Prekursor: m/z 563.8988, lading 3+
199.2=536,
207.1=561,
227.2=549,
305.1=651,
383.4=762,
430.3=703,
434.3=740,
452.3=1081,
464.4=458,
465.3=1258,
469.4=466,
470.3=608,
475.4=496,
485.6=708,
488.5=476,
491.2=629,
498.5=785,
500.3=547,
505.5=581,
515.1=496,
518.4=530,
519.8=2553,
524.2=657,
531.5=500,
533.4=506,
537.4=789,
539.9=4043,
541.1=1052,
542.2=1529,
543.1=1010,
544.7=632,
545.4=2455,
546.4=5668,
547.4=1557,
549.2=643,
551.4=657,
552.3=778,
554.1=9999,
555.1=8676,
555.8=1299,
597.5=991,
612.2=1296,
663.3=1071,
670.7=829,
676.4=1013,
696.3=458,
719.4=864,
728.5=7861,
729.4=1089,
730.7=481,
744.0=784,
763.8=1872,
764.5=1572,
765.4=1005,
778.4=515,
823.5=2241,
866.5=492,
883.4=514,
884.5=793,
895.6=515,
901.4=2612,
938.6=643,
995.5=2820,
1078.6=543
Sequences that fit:
1. YADM[Oxidation]DPSEGGYHFGK | almost certain, 99%
Elemental formula: C74H100N18O26S; Matched intensity: 22%; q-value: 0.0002; Protein: DUF7973 domain-containing protein (JK351_09225, A0A8T5CB36); Protein positions: 107-121; Precursor neutral mass: 1688.675 Da
Marked peaks: 207.1: a2 | 383.4: y7^2 | 470.3: y4-H2O | 491.2: y9^2 | 539.9: y10^2 | 597.5: y11^2 | 612.2: b5 | 670.7: y12^2 or b12^2 | 719.4: y13-H2O^2 | 728.5: y13^2 | 744.0: b13^2 | 1078.6: y10

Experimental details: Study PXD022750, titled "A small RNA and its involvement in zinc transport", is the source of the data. The sample is from Haloferax volcanii. Conditions of this sample: strain: H66; genotype: wild type; material: cells; extract: cytosolic fraction; medium: Hv-Ca medium with uracil; time: exponential phase (OD650 0.6-0.74). Digest: trypsin. These are CID spectra acquired on LTQ Orbitrap Velos. Fragments were measured at unit resolution, so match them within 0.5 m/z.